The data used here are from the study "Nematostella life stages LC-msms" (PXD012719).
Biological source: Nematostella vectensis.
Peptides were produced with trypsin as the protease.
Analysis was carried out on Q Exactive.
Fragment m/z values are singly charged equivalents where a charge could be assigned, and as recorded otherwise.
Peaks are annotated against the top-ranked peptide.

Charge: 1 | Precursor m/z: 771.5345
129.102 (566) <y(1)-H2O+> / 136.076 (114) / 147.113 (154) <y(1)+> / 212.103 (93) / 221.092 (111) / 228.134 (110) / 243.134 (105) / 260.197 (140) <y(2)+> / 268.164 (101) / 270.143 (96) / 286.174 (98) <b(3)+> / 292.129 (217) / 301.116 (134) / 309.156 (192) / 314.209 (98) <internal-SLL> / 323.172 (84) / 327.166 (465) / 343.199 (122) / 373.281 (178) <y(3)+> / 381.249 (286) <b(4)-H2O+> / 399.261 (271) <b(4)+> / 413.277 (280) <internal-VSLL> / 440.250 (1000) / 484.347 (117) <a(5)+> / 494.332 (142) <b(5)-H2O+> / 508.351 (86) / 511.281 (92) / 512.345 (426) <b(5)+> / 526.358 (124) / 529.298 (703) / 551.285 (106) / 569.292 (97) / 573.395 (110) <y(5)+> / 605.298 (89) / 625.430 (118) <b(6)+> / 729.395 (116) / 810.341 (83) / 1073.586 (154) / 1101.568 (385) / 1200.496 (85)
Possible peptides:
1) VVSLLIK (very high)
Molecular formula: C37H70N8O9; Error: +0.8 ppm; Share of listed intensity explained: 37%; Protein: Hypoxanthine phosphoribosyltransferase (NEMVEDRAFT_v1g131270, A7STM7); Position in protein: 150-156; Neutral mass: 770.527 Da; Order taken from the database: none